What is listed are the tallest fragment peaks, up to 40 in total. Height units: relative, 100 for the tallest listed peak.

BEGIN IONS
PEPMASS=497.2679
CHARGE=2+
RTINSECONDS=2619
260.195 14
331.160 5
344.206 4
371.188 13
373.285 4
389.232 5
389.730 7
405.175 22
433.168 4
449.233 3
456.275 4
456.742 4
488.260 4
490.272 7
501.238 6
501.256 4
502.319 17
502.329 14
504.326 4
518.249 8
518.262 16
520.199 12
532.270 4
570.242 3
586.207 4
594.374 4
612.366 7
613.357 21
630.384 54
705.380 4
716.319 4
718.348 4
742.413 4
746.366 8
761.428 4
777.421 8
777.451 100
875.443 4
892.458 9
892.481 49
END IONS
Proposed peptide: TDFQELLK, 99%
Modified residues: none; Error: +3.4 ppm; Intensity explained: 68%; Bonds covered: 6 of 7; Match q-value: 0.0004; Protein match: Formate dehydrogenase subunit beta (NEF87_000179, A0ABY6HMU2)
Fragment matches:
260.195,y_2
373.285,y_3
389.232,y_6++
405.175,internal-FQE
488.260,parent-H2O++
502.319,y_4
518.262,internal-FQEL
612.366,y_5-H2O
613.357,y_5-NH3
630.384,y_5
716.319,b_6-H2O
777.451,y_6
875.443,y_7-NH3
892.481,y_7

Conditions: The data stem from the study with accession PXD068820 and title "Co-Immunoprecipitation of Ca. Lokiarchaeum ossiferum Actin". In terms of species, the sample is from Candidatus Lokiarchaeum ossiferum. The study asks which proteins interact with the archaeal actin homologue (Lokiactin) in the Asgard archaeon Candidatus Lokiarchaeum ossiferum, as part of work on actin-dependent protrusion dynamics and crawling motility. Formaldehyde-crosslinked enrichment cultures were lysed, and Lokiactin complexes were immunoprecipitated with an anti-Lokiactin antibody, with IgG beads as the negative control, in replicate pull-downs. Sample conditions: material: formaldehyde-crosslinked cell lysate; treatment: anti-Lokiactin antibody pull-down; extract: immunoprecipitation, on-bead digest. The digestion used trypsin. The measurements were made on timsTOF HT.